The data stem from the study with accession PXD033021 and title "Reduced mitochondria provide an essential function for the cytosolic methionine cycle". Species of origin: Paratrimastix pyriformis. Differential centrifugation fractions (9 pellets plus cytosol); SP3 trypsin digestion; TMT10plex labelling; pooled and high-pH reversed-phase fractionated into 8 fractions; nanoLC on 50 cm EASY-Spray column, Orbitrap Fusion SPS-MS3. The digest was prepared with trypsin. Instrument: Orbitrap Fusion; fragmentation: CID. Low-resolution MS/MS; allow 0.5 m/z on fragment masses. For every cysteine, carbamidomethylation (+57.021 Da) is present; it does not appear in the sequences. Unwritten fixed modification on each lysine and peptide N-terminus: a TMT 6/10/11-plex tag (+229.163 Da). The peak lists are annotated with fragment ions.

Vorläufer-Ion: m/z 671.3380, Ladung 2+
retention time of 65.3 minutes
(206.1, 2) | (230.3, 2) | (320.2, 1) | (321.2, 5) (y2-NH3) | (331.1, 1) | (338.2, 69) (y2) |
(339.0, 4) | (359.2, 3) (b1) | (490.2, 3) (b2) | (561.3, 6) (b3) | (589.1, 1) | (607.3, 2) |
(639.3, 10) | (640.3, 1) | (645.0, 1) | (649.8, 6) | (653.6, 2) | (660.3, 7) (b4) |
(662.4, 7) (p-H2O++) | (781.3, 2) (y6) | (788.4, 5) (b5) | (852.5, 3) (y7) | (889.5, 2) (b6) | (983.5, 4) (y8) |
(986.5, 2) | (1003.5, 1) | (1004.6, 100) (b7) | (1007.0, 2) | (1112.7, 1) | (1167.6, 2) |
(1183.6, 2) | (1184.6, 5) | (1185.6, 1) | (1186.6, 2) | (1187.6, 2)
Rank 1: EMAVQTDYR
Conf.: firm
Other candidates: none close
Calculated monoisotopic mass: 1340.6597 Da | Error: +1.3 ppm | Cleavages seen: 7 of 8 | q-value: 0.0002 | Source protein: Cilia- and flagella-associated protein 91 (PAPYR_11850, A0ABQ8U2Y4) | Protein positions: 90-98 | Observed mass: 1340.661 Da | Order not fixed by the main ion series: Y8-R9